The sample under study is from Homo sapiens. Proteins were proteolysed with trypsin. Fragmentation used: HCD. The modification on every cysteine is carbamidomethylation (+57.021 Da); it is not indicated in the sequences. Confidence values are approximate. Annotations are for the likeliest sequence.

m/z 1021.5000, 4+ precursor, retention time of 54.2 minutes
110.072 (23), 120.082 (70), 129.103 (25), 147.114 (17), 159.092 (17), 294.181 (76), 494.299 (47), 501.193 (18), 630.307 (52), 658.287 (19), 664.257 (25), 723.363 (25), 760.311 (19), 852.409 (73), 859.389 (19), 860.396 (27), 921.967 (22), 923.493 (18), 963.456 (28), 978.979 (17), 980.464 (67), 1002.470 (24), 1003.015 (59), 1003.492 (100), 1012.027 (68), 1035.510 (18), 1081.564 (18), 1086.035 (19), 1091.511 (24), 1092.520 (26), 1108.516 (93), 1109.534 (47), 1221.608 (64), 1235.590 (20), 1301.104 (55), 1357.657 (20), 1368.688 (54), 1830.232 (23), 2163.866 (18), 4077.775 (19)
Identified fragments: y1 at 147.114 | y2 at 294.181 | y4 at 494.299 | y6 at 723.363 | y7 at 852.409 | y8 at 980.464 | y9 at 1108.516 | y10 at 1221.608 | y11 at 1368.688 | b6 at 630.307 | b9 at 923.493 | b11 at 1081.564 | b20 2+ at 1035.510 | b21 2+ at 1086.035 | b24 2+ at 1301.104 | b25 2+ at 1357.657 | y1-H2O at 129.103 | y8-NH3 at 963.456 | y9-NH3 at 1091.511 | imm(F) at 120.082 | imm(W) at 159.092 | y9-NH3 13C at 1092.520
Proposed sequence: VDTGKEPPVGTTTSTQNKPMTWEDIFIQQENDSIFK via the M+1 peak, fairly high, 90%
Theoretical neutral mass: 4080.9626 Da
Residues whose order the peaks leave open: V1-E6, P7-V9, G10-T11, T12-M20, W22-D24, N31-D32, S33-I34